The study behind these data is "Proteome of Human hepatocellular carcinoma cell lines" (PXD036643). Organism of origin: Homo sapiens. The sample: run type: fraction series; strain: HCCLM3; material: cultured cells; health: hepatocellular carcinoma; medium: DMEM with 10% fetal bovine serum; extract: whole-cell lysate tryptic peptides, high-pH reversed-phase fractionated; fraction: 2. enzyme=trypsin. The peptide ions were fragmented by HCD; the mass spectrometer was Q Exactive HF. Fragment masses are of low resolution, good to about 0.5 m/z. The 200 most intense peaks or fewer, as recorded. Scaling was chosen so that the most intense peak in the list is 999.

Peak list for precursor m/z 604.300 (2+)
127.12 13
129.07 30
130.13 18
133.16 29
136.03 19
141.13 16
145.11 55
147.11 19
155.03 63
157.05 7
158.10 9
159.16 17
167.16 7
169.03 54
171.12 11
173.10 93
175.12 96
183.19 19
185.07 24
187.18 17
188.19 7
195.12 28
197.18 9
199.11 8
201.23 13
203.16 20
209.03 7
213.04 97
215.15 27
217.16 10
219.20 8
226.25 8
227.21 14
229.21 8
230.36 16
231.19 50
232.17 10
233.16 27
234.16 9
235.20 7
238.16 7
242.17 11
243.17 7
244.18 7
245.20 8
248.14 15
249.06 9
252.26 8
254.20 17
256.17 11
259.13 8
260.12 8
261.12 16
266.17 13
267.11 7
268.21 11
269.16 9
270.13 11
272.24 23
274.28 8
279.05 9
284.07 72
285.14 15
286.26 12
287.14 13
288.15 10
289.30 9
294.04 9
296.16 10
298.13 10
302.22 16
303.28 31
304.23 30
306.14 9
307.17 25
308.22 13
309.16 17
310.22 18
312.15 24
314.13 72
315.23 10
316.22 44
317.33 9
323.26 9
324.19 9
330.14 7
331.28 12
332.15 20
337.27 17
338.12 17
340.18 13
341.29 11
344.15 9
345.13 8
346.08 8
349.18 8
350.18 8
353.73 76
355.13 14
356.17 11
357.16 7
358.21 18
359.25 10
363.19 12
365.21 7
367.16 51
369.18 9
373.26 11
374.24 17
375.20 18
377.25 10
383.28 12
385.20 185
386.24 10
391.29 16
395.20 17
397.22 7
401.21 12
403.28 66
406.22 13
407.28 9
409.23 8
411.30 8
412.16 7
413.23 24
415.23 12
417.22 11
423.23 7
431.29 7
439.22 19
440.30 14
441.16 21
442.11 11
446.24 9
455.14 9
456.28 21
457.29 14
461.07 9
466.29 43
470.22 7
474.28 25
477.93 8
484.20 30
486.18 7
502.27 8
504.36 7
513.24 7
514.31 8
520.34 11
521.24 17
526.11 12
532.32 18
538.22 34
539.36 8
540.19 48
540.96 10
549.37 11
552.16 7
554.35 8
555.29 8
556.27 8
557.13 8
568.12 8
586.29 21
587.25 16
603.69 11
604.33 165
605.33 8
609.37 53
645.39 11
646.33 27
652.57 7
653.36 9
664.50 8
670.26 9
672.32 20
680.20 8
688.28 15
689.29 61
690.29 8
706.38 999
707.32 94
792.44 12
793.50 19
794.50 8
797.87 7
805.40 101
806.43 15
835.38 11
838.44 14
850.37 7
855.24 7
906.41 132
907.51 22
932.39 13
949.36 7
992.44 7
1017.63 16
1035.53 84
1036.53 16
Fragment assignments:
145.11,a2
155.03,b2-H2O
173.10,b2
175.12,y1
284.07,b3-H2O
353.73,y6++
385.20,b4-H2O
386.24,b4-H2O 13C
474.28,a5
484.20,b5-H2O
538.22,y4
539.36,y4 13C
609.37,y5
689.29,y6-NH3
690.29,y6-NH3 13C
706.38,y6
707.32,y6 13C
805.40,y7
806.43,y7 13C
906.41,y8
907.51,y8 13C
1035.53,y9
1036.53,y9 13C
Possible sequences:
1. ATETVPAFSER [0.99]
Calculated monoisotopic mass: 1206.5881 Da
Explained intensity: 46%
Source protein: Staphylococcal nuclease domain-containing protein 1 (SND1, Q7KZF4)
Residues: 428-438
Taxon: Homo sapiens
Cleavage: one end was not made by the enzyme